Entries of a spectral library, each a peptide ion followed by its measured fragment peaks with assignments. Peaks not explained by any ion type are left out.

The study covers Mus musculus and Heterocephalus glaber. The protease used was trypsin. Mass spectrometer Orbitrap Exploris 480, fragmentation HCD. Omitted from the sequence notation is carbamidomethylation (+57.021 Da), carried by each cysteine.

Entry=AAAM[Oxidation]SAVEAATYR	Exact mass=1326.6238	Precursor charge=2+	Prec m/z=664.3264
(115.087, 6) <a2>
(143.082, 19) <b2>
(175.120, 5) <y1>
(207.081, 2) <int M[Oxidation]S-CO>
(214.119, 26) <b3>
(219.080, 12) <int AM[Oxidation]>
(235.075, 8) <int M[Oxidation]S>
(288.103, 7) <int AM[Oxidation]S-H2O>
(290.119, 6) <int AAM[Oxidation]>
(306.113, 11) <int AM[Oxidation]S>
(321.154, 2) <y2-NH3>
(338.183, 6) <y2>
(361.156, 9) <b4>
(377.148, 3) <int AAM[Oxidation]S>
(384.188, 3) <b5-CH4SO>
(422.204, 2) <y3-NH3>
(430.175, 4) <b5-H2O>
(439.231, 7) <y3>
(448.189, 5) <b5>
(455.228, 3) <b6-CH4SO>
(501.213, 4) <b6-H2O>
(510.270, 11) <y4>
(548.761, 4) <y10-H2O++>
(557.764, 4) <y10++>
(581.305, 31) <y5>
(618.287, 3) <b7>
(692.336, 3) <y6-H2O>
(710.348, 62) <y6>
(809.416, 63) <y7>
(880.453, 44) <y8>
(949.470, 11) <y9-H2O>
(967.485, 100) <y9>
(1050.529, 9) <y10-CH4SO>
(1114.528, 8) <y10>
(1121.554, 6) <y11-CH4SO>
(1185.556, 3) <y11>
How sure: 90%

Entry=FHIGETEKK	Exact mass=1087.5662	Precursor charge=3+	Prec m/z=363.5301
(110.071, 66) <immonium H>
(120.081, 100) <immonium F>
(129.103, 62) <y1-H2O>
(129.595, 13) <y2-NH3++>
(130.086, 17) <y1-NH3>
(147.113, 20) <y1>
(223.155, 27) <int HI-CO>
(251.149, 19) <int HI>
(253.154, 12) <y4++>
(257.140, 21) <a2>
(257.197, 11) <y2-H2O>
(258.180, 9) <y2-NH3>
(275.208, 31) <y2>
(285.135, 97) <b2>
(314.505, 43) <y8+++>
(346.184, 11) <y6++>
(386.239, 19) <y3-H2O>
(398.216, 25) <b3>
(402.727, 20) <y7++>
(404.249, 16) <y3>
(437.218, 10) <int HIGE>
(455.240, 15) <b4>
(471.257, 21) <y8++>
(505.299, 31) <y4>
(556.289, 9) <a5>
(584.281, 15) <b5>
(616.326, 9) <y5-H2O>
(673.354, 17) <y6-H2O>
(691.365, 68) <y6>
(804.441, 8) <y7>
How sure: 99%

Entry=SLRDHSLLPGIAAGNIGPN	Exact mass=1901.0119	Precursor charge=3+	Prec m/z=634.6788
(110.072, 10) <immonium H>
(133.061, 4) <y1>
(212.104, 6) <y2-H2O>
(213.088, 11) <y2-NH3>
(230.114, 94) <y2>
(268.164, 12) <int LPG>
(269.125, 4) <y3-H2O>
(270.109, 8) <y3-NH3>
(287.136, 45) <y3>
(339.203, 15) <int PGIA>
(339.672, 6) <b6-H2O++>
(348.675, 14) <b6++>
(396.211, 10) <b7-H2O++>
(400.219, 7) <y4>
(405.216, 15) <b7++>
(410.239, 7) <int PGIAA>
(461.759, 22) <b8++>
(467.259, 5) <int PGIAAG>
(472.252, 5) <b4>
(530.285, 10) <b10-NH3++>
(538.797, 38) <b10++>
(595.339, 25) <b11++>
(609.313, 7) <b5>
(630.858, 22) <b12++>
(631.360, 23) <b12++ isotope>
(751.909, 13) <b15++>
(781.433, 9) <a7>
(809.428, 22) <b7>
(894.515, 25) <a8>
(922.511, 100) <b8>
(1076.582, 7) <b10>
(1189.675, 10) <b11>
(1260.701, 5) <b12>
How sure: 99%

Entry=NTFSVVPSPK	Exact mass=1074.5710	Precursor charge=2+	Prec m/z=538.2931
(120.081, 23) <immonium F>
(129.102, 100) <y1-H2O>
(130.087, 5) <y1-NH3>
(147.114, 8) <y1>
(188.103, 28) <a2>
(198.087, 13) <b2-H2O>
(216.098, 22) <b2>
(226.157, 4) <y2-H2O>
(244.166, 34) <y2>
(305.182, 10) <y6-NH3++>
(314.172, 4) <y3-NH3>
(331.198, 6) <y3>
(334.177, 3) <int FSV>
(345.156, 8) <b3-H2O>
(363.167, 3) <b3>
(410.240, 23) <y4-H2O>
(428.251, 79) <y4>
(433.174, 3) <b4-NH3>
(527.318, 22) <y5>
(626.387, 14) <y6>
(713.421, 56) <y7>
(860.492, 41) <y8>
How sure: 99%

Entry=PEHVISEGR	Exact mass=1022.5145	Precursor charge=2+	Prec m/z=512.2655
(110.071, 40) <immonium H>
(175.119, 8) <y1>
(199.109, 11) <a2>
(209.140, 16) <int HV-CO>
(232.142, 16) <y2>
(237.136, 12) <int HV>
(267.111, 10) <int EH>
(364.162, 26) <b3>
(399.216, 56) <y7++>
(448.219, 34) <y4>
(561.300, 100) <y5>
(660.368, 84) <y6>
(797.428, 32) <y7>
(926.468, 15) <y8>
How sure: 99%